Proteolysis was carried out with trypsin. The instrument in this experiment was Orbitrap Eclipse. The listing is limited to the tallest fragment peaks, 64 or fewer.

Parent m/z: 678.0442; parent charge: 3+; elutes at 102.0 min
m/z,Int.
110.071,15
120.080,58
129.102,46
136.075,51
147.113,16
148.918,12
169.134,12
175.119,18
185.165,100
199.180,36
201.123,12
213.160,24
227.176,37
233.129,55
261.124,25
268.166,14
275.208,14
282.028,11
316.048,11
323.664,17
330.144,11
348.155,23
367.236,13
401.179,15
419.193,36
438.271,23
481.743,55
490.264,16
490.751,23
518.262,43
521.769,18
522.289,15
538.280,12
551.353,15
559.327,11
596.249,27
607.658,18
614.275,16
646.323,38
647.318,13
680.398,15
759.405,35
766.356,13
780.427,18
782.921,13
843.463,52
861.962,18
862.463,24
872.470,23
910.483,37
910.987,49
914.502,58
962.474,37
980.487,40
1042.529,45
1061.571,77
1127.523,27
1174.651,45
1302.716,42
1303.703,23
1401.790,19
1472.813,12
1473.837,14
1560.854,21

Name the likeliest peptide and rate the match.
VIPYSAVQLFAYEIYKK (confidence 99%)

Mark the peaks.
{"147.11": "y1", "275.21": "y2", "438.27": "y3", "551.35": "y4", "680.40": "y5", "843.46": "y6", "914.50": "y7", "1061.57": "y8", "1174.65": "y9", "1302.72": "y10", "1401.79": "y11", "1472.81": "y12", "780.43": "y13++", "861.96": "y14++", "910.48": "y15++", "213.16": "b2", "129.10": "y1-H2O", "522.29": "y8-H2O++", "185.17": "a2", "330.14": "internal PYS-H2O", "348.16": "internal PYS", "419.19": "internal PYSA", "518.26": "internal PYSAV", "646.32": "internal PYSAVQ", "120.08": "imm(F)", "136.08": "imm(Y)", "862.46": "y14++ iso1", "910.99": "y15++ iso1"}